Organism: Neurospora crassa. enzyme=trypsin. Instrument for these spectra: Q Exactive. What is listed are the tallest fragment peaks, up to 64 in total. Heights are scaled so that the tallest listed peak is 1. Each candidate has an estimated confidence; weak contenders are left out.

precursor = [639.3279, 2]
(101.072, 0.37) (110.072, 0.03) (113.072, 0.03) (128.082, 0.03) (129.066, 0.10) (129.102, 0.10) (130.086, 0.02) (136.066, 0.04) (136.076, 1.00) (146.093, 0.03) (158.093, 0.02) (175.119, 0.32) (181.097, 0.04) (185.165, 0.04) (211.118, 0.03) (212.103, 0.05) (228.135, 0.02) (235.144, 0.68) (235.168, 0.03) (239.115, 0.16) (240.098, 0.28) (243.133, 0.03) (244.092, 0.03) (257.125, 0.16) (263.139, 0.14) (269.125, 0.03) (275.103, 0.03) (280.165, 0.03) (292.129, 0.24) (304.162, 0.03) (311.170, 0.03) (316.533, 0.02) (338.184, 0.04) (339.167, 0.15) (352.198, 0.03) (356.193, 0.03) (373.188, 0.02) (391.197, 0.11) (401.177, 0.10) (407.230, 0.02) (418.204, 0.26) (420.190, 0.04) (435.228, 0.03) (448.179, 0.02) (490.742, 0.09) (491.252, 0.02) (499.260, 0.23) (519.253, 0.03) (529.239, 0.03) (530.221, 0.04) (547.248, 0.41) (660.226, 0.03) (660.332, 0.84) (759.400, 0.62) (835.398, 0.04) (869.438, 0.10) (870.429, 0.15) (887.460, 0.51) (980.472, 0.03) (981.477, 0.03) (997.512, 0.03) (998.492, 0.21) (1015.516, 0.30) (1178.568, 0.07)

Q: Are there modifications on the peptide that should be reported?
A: No modification to report.

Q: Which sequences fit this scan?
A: VYQQVIENER
Estimated confidence: secure
Also possible: none found

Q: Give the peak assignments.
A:
| m/z | ion |
|---|---|
| 175.119 | y1 |
| 304.162 | y2 |
| 418.204 | y3 |
| 547.248 | y4 |
| 660.332 | y5 |
| 759.400 | y6 |
| 887.460 | y7 |
| 1015.516 | y8 |
| 263.139 | b2 |
| 391.197 | b3 |
| 519.253 | b4 |
| 158.093 | y1-NH3 |
| 401.177 | y3-NH3 |
| 529.239 | y4-H2O |
| 530.221 | y4-NH3 |
| 870.429 | y7-NH3 |
| 435.228 | y7-H2O^2 |
| 997.512 | y8-H2O |
| 998.492 | y8-NH3 |
| 499.260 | y8-H2O^2 |
| 373.188 | b3-H2O |
| 235.144 | a2 |
| 228.135 | internal QV |
| 243.133 | internal IE |
| 244.092 | internal EN |
| 257.125 | internal QQ |
| 292.129 | internal YQ |
| 356.193 | internal QQV |
| 420.190 | internal YQQ |
| 101.072 | imm Q |
| 136.076 | imm Y |

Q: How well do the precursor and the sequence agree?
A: By calculation the m/z is 639.3279, which means an error of +0.1 ppm.

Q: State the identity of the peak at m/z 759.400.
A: Ion: y6. m/z: 759.400. Corresponds to the last 6 residues (VIENER), charge 1+.

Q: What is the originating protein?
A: CTP synthase (pyr-7, Q7RZV2), residues 93 to 102.

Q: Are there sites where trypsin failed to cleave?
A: Missed cleavages: none.